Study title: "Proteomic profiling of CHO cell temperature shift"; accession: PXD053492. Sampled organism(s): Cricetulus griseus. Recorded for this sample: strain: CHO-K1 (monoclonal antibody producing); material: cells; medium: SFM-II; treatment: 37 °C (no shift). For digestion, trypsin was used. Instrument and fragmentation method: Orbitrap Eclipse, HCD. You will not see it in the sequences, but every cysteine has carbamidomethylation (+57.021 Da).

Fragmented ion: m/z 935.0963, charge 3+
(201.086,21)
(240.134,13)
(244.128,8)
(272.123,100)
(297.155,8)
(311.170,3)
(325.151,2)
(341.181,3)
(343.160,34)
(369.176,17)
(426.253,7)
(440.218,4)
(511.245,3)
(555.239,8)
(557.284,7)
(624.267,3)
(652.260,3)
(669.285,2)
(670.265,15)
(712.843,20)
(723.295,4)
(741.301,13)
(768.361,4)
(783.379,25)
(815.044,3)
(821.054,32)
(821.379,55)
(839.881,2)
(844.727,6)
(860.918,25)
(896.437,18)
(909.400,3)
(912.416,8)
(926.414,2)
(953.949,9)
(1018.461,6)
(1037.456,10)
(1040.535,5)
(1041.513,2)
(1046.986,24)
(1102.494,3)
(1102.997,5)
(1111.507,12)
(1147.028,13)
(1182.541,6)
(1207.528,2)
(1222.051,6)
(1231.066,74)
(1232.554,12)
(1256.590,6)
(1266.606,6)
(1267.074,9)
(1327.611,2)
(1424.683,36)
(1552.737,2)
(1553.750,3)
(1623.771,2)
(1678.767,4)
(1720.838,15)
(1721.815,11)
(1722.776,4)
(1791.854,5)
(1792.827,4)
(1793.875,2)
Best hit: [Acetyl]-SAAAPAAEGEDAPAQPASEKEPEMPGPR
Certainty: 0.99
Molecular formula: C117H183N33O45S
Explained intensity: 74%
Neutral mass: 2802.267 Da
Order not shown by the fragments: S1-A2, S18-E19, P22-E23, P25-R28
Peaks accounted for:
| m/z | ion |
|---|---|
| 272.123 | b3 |
| 1231.066 | y24++ |
| 1424.683 | y13 |
| 343.160 | b4 |
| 783.379 | y7 |
| 860.918 | y16++ |
| 1046.986 | y20++ |
| 201.086 | b2 |
| 712.843 | y13++ |
| 896.437 | y17++ |
| 369.176 | internal-PAAE |
| 1720.838 | y16 |
| 240.134 | internal-AAP |
| 1147.028 | y22++ |
| 1111.507 | y21++ |
| 953.949 | y18++ |
| 555.239 | internal-PAAEGE |
| 244.128 | a3 |
| 297.155 | internal-PAQ |
| 912.416 | y8 |
| 426.253 | y4 |
| 557.284 | y5 |
| 1018.461 | y19++ |
| 1182.541 | y23++ |
| 1256.590 | y11 |
| 844.727 | y25+++ |
| 1266.606 | y25++ |
| 1222.051 | y24-H2O++ |
| 1791.854 | y17 |
| 1040.535 | y9 |
| 1102.997 | y21-NH3++ |
| 768.361 | b9 |
| 440.218 | b5 |
| 511.245 | b6 |
| 311.170 | internal-AAAP |
| 1553.750 | y14 isotope |
| 1102.494 | y21-H2O++ |
| 325.151 | b4-H2O |
| 1552.737 | y14 |
| 1623.771 | y15 |
| 1327.611 | y12 |